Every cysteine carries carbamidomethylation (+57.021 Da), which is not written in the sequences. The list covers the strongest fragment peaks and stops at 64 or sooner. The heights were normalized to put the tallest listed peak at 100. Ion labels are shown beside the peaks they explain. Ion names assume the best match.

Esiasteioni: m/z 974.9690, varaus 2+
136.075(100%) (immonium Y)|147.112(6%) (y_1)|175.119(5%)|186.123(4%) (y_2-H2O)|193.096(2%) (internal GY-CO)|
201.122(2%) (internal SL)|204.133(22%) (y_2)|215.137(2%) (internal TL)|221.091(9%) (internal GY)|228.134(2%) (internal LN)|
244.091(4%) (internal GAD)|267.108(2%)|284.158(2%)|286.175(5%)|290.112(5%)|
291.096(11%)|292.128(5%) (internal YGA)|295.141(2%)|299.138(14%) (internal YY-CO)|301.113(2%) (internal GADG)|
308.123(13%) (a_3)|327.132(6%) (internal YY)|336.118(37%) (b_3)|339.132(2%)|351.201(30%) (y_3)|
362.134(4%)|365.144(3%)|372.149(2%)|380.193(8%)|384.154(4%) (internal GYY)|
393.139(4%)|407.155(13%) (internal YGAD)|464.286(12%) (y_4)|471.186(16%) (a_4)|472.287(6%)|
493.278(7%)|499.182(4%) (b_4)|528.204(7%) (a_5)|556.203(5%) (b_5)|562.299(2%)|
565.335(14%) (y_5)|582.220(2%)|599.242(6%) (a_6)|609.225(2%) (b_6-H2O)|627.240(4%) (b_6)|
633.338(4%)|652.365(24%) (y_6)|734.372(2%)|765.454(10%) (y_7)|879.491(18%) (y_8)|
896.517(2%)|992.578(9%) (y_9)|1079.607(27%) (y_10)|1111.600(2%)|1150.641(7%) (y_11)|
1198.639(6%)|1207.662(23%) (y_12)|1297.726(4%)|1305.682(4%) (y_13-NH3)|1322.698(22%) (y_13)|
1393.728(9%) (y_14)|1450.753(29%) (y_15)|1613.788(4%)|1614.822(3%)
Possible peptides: {"N[Deamidated]GYYGADGASLNLSTLFGK": "very high"}
Mods: deamidation on N1
Formula: C87H129N21O30
Theoretical neutral mass: 1947.9214 Da
Share of listed intensity explained: 84%
Cleavages seen: 16 of 18
Precursor neutral mass: 1947.923 Da

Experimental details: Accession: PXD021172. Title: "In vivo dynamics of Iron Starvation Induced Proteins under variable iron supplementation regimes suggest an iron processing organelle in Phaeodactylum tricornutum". The sample under study is from Phaeodactylum tricornutum. The protease here was trypsin. The measurements were made on Q Exactive Plus.